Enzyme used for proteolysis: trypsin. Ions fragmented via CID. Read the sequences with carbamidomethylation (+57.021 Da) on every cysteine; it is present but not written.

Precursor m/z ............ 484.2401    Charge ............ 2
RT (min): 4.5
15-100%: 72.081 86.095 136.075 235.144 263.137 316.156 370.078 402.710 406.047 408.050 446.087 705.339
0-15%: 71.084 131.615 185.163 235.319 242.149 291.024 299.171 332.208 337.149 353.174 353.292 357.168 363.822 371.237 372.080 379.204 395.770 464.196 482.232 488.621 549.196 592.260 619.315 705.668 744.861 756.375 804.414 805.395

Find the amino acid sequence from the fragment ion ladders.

Since the precursor at m/z 484.2401 has charge 2+, its neutral mass is 966.466 Da.

y series, C-terminal residue first, counted from water plus a proton (19.018):
y(n) 464.196: +445.178 = a gap, left open
y(n) 592.260: +128.064 = Q
y(n) 705.339: +113.079 = L/I
y(n) 804.414: +99.075 = V
Gap from the last y ion to MH+: 163.06 = Y

The b ladder begins at 1.007 (a proton) and is read from the N-terminus:
b2 263.137: +262.130 = perhaps V + Y (order unknown)
b(n) 619.315: +356.178 = a gap, left open
From the last b ion up to MH+ less water: 330.15 = a gap, left open

Between the cleavages of b 619.315 and y 464.196, by the precursor mass: 115.03 = D

Partial sequence: YVLQD(330.15 Da). L = Leu or Ile.

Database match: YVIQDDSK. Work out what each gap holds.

DSK weighs 330.154, for the gap of 330.15.
Total: 966.466 Da calculated, 966.466 Da from the precursor.

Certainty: 95%
Fragment ions:
a2+: 235.144
imm. Y: 136.075
y6+: 705.339
b2+: 263.137
imm. V: 72.081
imm. L/I: 86.095
y7++: 402.710
y5+: 592.260
b5+: 619.315
y6++: 353.174
internal IQ: 242.149
y7+: 804.414
y4+: 464.196